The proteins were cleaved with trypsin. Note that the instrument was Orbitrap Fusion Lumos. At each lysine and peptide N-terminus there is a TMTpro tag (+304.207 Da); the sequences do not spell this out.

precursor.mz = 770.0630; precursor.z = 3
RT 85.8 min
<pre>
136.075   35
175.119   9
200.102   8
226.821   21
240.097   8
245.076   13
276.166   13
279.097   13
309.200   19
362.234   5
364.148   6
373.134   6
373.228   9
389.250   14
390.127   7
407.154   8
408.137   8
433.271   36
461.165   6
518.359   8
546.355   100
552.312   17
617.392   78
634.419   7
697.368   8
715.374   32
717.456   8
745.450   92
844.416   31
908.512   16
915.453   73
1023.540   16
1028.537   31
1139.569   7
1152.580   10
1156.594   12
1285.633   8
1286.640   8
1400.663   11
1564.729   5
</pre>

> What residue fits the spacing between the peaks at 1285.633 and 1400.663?
With a residue mass of 115.027, aspartate (D) matches the gap of 115.030.

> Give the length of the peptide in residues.
The peptide is 17 residues long.

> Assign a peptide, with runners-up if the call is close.
GALAQYDEQLAEYYLTR
Probability: 99%

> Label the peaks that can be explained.
175.119 is y1; 276.166 is y2; 389.250 is y3; 552.312 is y4; 715.374 is y5; 844.416 is y6; 915.453 is y7; 1028.537 is y8; 1156.594 is y9; 1285.633 is y10; 1400.663 is y11; 362.234 is b1; 433.271 is b2; 546.355 is b3; 617.392 is b4; 745.450 is b5; 908.512 is b6; 1023.540 is b7; 1152.580 is b8; 697.368 is y5-H2O; 1139.569 is y9-NH3; 518.359 is a3; 717.456 is a5; 200.102 is internal AQ; 245.076 is internal DE; 279.097 is internal YD; 364.148 is internal AEY; 373.134 is internal DEQ; 390.127 is internal YDE-H2O; 407.154 is internal QYD; 408.137 is internal YDE; 136.075 is imm Y; 1286.640 is y10+i

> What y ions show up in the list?
y1, y2, y3, y4, y5, y6, y7, y8, y9, y10 and y11.

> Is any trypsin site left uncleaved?
The peptide contains none.